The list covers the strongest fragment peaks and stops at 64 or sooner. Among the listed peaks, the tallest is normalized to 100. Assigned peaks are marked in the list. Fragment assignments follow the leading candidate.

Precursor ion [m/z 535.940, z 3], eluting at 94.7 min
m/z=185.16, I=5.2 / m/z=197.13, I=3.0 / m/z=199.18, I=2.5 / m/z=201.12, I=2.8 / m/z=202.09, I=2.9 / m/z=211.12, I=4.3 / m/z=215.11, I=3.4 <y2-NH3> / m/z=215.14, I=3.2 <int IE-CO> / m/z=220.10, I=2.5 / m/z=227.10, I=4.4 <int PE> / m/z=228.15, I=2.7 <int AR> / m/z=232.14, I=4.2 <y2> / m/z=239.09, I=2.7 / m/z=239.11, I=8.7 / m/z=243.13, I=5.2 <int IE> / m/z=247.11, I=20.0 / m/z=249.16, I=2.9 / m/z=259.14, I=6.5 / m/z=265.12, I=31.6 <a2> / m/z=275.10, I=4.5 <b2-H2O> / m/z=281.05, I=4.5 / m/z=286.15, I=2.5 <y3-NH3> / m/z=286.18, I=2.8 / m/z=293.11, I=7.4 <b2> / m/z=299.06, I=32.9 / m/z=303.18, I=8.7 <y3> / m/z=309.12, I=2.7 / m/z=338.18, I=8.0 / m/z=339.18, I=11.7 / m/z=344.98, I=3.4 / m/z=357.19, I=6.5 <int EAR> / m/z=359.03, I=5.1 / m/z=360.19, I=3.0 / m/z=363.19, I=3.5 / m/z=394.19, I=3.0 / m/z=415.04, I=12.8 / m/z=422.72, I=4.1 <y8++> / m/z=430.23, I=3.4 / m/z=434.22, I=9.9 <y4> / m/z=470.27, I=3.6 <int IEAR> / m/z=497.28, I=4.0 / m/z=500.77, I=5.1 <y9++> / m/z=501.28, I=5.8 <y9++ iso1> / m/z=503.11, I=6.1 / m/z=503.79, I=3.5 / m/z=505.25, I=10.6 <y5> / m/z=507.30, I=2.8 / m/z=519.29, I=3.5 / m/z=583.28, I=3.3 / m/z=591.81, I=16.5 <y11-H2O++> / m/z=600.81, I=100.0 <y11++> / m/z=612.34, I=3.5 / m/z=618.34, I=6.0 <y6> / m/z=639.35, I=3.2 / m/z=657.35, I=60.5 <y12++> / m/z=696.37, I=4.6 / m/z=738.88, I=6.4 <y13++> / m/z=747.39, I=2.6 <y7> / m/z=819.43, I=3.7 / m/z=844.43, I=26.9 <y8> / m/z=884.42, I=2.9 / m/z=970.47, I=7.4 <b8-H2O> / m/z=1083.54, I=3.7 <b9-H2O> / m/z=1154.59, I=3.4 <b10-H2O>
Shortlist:
1. EYIEARPELAMAGR (confidence 99%)
PTMs: none
Chemical formula: C69H112N20O22S
Calculated mass: 1604.7981 Da
Intensity explained: 64%
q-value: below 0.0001
Protein match: Aminoglycoside phosphotransferase domain-containing protein (CT2055, Q8KAU7)
Protein's organism: Chlorobaculum tepidum
Neutral mass: 1604.798 Da

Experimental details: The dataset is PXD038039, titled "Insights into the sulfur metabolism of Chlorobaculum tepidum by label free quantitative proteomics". The analysed material came from Chlorobaculum tepidum TLS. Experimental condition: material: whole cell lysate; time: 20 hours post incubation. Enzyme used for proteolysis: trypsin. Fragmented using HCD.